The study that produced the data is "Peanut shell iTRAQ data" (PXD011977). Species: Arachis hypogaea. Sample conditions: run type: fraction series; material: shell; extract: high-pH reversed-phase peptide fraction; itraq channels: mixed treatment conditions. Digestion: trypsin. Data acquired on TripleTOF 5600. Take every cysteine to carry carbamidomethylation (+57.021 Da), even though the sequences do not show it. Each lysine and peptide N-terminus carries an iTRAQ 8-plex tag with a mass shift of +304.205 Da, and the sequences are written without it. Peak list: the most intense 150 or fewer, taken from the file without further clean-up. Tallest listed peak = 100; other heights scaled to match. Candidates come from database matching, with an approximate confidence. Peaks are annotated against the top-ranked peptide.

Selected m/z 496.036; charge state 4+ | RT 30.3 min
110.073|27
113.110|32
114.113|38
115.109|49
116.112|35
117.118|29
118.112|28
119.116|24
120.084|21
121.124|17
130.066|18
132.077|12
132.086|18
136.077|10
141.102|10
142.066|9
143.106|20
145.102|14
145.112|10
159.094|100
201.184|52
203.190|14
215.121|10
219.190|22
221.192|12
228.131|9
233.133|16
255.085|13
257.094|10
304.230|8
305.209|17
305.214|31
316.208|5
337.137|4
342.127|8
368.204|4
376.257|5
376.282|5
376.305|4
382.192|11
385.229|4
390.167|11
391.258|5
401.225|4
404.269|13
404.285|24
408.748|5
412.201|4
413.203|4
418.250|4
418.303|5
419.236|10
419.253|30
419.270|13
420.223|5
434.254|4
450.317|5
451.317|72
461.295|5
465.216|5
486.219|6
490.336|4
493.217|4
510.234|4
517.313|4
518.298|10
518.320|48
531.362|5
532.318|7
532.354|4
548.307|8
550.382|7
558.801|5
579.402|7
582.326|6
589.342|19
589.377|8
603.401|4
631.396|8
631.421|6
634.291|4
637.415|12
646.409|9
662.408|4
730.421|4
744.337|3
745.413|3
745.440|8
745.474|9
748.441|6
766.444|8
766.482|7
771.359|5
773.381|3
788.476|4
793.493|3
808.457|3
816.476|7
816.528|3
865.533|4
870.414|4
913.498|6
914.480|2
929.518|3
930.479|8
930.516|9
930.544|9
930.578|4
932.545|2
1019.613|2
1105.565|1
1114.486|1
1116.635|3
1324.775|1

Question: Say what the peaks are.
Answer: 113.110 (reporter ion), 114.113 (reporter ion), 115.109 (reporter ion), 116.112 (reporter ion), 117.118 (reporter ion), 118.112 (reporter ion), 119.116 (reporter ion), 159.094 (W immonium), 305.209 (intact tag), 376.282 (a1), 404.285 (b1), 451.317 (y1), 490.336 (a2), 518.320 (b2), 550.382 (y2), 603.401 (a3), 631.396 (b3), 637.415 (y3), 745.440 (b4), 748.441 (y4-H2O), 766.444 (y4), 816.476 (b5), 865.533 (y5), 913.498 (b6-NH3), 930.544 (b6)

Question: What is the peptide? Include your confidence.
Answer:
* VNINANWVESVK (confidence 0.98)

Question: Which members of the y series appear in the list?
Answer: y1, y2, y3, y4 and y5.

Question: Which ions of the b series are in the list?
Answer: b1, b2, b3, b4, b5 and b6.

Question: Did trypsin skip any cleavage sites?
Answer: None.